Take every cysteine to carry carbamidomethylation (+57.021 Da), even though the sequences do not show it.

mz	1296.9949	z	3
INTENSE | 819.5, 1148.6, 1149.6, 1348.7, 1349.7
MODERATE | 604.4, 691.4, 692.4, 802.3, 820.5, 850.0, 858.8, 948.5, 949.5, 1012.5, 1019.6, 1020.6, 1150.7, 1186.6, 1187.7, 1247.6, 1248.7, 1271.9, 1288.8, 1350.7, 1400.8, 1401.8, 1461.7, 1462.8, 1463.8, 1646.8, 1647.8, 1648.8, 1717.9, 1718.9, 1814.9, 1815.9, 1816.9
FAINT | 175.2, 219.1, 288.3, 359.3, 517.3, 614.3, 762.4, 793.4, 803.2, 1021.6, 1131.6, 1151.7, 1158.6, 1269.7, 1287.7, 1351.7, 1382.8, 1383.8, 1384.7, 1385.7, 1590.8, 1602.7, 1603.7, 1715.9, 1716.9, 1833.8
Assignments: y1 175.2, y2 288.3, y3 359.3, y5 517.3, y6 604.4, y7 691.4, y9 819.5, y10 948.5, y11 1019.6, y12 1148.6, y13 1247.6, y14 1348.7, y15 1461.7, y17 1646.8, y18 1717.9, b2 219.1, b12 1186.6, b13 1287.7, b14 1400.8, b16 1602.7, b16²⁺ 802.3, b17 1715.9, b17²⁺ 858.8, b18 1814.9, y12-NH3 1131.6, y19-NH3 1815.9, b13-H2O 1269.7, b14-H2O 1382.8, a12 1158.6, y8 or b8 762.4, b32-H2O²⁺ or y32-H2O²⁺ 1590.8, y9+i 820.5, y10+i 949.5, y11+i 1020.6, y12+i 1149.6, b12+i 1187.7, y13+i 1248.7, y14+i 1349.7, b14+i 1401.8, b16+i 1603.7, b17+i 1716.9, y18+i 1718.9, y19-NH3+i 1816.9
Likeliest peptide: FAISQSGASHSLTISDLVLEDAGQITVEAEGASSSAALR, 90%
Modified residues: none; Share of listed intensity explained: 75%; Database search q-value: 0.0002; From protein: Obscurin (OBSCN, Q5VST9); Position in protein: 1944-1982; Taxon: Homo sapiens; Residues the ladder does not order: F1-A2, I3-L12, S15-D16, L19-D21, G23-Q24, G31-A32, S35-A36

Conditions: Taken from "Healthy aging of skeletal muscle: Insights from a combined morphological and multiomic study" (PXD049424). Material from Homo sapiens was analysed. Sample details: material: skeletal muscle biopsy; clinical group: healthy (no neuromuscular disorder); extract: whole tissue protein lysate, tryptic digest. The proteins had been digested by trypsin. Recorded with HCD fragmentation (instrument: Orbitrap Fusion Lumos). Fragments were measured at unit resolution, so match them within 0.5 m/z.